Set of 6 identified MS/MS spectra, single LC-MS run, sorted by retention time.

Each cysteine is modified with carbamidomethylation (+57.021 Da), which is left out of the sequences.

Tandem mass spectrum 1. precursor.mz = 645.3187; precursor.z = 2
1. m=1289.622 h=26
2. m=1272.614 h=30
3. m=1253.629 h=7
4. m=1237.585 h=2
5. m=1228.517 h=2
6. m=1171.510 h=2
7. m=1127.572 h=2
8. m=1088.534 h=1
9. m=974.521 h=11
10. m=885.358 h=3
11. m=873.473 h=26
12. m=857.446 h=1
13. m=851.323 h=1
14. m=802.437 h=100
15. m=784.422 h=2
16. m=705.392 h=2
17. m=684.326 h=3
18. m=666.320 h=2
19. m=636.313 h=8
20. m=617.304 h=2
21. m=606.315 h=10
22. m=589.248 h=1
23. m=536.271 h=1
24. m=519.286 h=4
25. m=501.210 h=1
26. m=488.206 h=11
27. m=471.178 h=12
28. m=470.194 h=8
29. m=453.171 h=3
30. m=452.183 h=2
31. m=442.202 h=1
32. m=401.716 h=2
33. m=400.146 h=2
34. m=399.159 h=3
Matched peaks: y5 (519.286), y6 +S (606.315), y8 +PV (802.437), y9 +A (873.473), y10 +T (974.521), b6 (488.206), b8 +PV (684.326), y8-18 (784.422), y11-17(2+) (536.271), y12-18 (1127.572), b5-18 (399.159), b5-17 (400.146), b6-18 (470.194), b6-17 (471.178), b8-18 (666.320), precursor-18(2+) (636.313)
Sequence: GSGNTAPVSGTVSR (confidence 0.90)

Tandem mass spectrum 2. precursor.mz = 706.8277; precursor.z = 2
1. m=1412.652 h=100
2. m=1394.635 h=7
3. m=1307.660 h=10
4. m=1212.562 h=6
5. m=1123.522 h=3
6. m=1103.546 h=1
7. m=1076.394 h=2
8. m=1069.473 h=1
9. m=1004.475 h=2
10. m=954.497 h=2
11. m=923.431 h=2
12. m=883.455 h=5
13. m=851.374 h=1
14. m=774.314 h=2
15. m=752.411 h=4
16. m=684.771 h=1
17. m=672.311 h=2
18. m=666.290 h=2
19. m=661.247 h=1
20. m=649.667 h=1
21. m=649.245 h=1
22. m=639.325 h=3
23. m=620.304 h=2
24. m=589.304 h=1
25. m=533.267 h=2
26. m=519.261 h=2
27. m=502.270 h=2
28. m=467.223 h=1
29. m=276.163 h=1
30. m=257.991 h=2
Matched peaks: y5 (502.270), y6 +H (639.325), y7 +L (752.411), y8 +M (883.455), y9 +A (954.497), y11 +EE (1212.562), b6 (661.247), b7 +L (774.314), y10-18(2+) (533.267), precursor (1412.652)
Sequence: AEEEAMLHNVGGR (confidence 0.90)

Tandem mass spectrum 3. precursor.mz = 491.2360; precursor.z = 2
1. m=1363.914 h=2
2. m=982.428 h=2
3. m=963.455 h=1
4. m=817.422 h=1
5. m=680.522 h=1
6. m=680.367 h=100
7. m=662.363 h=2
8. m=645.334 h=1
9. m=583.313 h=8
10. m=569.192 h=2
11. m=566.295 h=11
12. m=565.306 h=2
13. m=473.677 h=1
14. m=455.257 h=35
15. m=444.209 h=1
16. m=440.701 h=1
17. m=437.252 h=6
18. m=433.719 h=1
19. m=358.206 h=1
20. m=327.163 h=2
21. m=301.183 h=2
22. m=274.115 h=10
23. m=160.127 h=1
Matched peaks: y3 +PGK (301.183), y4 +G (358.206), y5 +P (455.257), y6 +Q (583.313), y7 +P (680.367), y8(2+) +W (433.719), y6-17 (566.295), a2 (274.115)
Sequence: DWPQPGPGK (confidence 0.99)

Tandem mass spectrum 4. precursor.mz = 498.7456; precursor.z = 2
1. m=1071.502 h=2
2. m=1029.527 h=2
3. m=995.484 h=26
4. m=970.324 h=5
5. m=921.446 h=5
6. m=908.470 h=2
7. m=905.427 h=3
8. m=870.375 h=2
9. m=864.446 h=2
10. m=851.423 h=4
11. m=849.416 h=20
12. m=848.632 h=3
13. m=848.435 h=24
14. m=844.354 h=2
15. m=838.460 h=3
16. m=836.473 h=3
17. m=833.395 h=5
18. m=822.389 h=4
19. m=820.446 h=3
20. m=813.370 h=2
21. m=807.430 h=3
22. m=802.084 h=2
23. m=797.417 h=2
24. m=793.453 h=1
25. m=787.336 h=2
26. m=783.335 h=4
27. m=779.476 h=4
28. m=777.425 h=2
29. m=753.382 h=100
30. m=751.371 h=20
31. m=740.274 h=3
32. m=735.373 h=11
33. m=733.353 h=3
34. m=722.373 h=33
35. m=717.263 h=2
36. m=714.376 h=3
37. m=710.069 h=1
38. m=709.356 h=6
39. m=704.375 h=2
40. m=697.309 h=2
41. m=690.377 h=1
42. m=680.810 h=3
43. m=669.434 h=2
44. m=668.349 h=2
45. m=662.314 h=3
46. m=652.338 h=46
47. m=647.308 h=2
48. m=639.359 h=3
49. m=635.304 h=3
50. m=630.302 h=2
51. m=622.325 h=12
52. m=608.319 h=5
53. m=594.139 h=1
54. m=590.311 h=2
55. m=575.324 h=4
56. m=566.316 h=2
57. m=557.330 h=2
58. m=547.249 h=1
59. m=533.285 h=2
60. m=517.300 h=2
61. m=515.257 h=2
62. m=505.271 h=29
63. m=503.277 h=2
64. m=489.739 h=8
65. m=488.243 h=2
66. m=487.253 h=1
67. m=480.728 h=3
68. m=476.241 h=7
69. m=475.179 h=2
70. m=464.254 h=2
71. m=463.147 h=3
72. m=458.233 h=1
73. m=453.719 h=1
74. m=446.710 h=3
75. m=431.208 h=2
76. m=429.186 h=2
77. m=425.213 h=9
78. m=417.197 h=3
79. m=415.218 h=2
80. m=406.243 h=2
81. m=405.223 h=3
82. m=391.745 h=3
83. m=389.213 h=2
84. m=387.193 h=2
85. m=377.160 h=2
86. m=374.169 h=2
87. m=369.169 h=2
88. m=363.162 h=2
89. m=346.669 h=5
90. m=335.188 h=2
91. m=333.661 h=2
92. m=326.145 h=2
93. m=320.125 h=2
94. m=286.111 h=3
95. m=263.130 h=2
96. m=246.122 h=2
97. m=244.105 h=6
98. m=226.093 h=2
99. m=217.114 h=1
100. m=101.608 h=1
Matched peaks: y4 (505.271), y5 +F (652.338), y6 +T (753.382), b2 +GW (244.105), b7 (822.389), y3-17 (387.193), y4-18 (487.253), y4-17 (488.243), y5-17 (635.304), y6-18 (735.373), y7-18 (921.446), b2-18 (226.093), precursor-18(2+) (489.739)
Sequence: GWTFTTQR (confidence 0.90)

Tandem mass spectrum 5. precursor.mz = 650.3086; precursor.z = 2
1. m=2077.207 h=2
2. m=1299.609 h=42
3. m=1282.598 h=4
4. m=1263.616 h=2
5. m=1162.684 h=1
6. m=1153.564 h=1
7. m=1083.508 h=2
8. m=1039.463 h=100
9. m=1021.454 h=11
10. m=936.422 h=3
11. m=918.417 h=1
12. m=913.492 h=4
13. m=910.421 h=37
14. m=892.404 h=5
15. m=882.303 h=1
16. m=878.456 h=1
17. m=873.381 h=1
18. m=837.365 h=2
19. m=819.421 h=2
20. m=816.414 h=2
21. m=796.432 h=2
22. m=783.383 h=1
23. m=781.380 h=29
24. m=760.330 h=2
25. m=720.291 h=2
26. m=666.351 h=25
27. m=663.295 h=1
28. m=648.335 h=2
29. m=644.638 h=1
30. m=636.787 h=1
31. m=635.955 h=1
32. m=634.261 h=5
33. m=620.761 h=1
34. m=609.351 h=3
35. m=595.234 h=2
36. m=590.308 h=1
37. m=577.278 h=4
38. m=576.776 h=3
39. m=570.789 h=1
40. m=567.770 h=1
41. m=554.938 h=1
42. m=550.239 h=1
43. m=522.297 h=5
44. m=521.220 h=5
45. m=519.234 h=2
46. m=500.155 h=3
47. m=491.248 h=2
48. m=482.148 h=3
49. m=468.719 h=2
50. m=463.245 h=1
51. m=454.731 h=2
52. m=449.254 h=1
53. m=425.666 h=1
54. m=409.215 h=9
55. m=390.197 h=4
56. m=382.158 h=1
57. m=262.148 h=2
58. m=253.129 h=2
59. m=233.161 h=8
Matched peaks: y2 +SR (262.148), y3 +F (409.215), y4 +L (522.297), y6 +GS (666.351), y7 +D (781.380), y8 +E (910.421), y9 +E (1039.463), y10(2+) +I (576.776), b3 +FIE (390.197), b4 +E (519.234), b5 +D (634.261), y6-18 (648.335), y8-18 (892.404), y9-18 (1021.454), y10-18(2+) (567.770), b8-18 (873.381), a2 (233.161), a4 (491.248), precursor (1299.609)
Sequence: FIEEDGSLFSR (confidence 0.99)

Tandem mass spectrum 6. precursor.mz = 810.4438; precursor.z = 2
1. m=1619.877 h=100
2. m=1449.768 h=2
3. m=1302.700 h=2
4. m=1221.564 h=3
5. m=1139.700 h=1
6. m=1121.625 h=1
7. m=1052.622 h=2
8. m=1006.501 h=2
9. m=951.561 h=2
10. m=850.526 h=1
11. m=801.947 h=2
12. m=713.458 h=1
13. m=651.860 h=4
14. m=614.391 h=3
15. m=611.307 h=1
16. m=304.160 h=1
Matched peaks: y6 (614.391), y7 +V (713.458), y9 +TH (951.561), y12 +YST (1302.700), y12(2+) (651.860), y13 +F (1449.768), y11-18 (1121.625), precursor (1619.877)
Sequence: GLFYSTTHVIGVGIR (confidence 0.99)

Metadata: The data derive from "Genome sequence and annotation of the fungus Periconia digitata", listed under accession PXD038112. Sample species: Periconia digitata. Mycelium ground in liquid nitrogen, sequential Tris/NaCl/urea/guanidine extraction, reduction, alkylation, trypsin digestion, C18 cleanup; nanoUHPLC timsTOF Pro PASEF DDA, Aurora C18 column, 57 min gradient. Experimental condition: strain: Y3 (CNCM I-4278); material: mycelium. The digest was prepared with trypsin. MS/MS acquired on timsTOF Pro.